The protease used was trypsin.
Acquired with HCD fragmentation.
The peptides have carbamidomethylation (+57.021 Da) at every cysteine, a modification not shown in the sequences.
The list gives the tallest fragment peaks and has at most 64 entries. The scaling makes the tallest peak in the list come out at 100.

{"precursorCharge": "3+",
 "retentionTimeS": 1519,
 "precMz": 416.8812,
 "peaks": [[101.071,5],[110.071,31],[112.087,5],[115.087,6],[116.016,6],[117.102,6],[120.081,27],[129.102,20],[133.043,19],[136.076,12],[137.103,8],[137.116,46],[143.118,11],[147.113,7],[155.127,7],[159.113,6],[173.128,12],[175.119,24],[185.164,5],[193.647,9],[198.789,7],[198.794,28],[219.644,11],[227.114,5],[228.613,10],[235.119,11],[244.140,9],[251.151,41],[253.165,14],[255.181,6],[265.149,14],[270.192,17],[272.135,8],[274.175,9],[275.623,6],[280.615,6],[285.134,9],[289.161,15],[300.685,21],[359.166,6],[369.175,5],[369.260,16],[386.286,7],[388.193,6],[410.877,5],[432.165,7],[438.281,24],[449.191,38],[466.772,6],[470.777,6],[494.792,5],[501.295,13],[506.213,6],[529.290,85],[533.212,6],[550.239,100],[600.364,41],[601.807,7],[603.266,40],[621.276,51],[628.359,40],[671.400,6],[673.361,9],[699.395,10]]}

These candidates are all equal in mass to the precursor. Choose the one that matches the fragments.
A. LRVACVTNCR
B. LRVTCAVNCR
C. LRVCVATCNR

Answer: C
Ion matches (b and y): 7 for A, 4 for B and 12 for C.

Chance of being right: 0.99
Ions assigned: 550.239 [y4], 529.290 [b4], 621.276 [y5], 600.364 [a5], 628.359 [b5], 603.266 [y5-H2O], 449.191 [y3], 175.119 [y1], 133.043 [imm. C(cam)], 270.192 [b2], 369.260 [b3], 289.161 [y2], 265.149 [b4(2+)], 253.165 [b2-NH3], 501.295 [a4], 699.395 [b6], 272.135 [y2-NH3], 432.165 [y3-NH3], 671.400 [a6], 533.212 [y4-NH3], 275.623 [y4(2+)], 410.877 [prec-H2O(3+)], 112.087 [imm. R-NH3]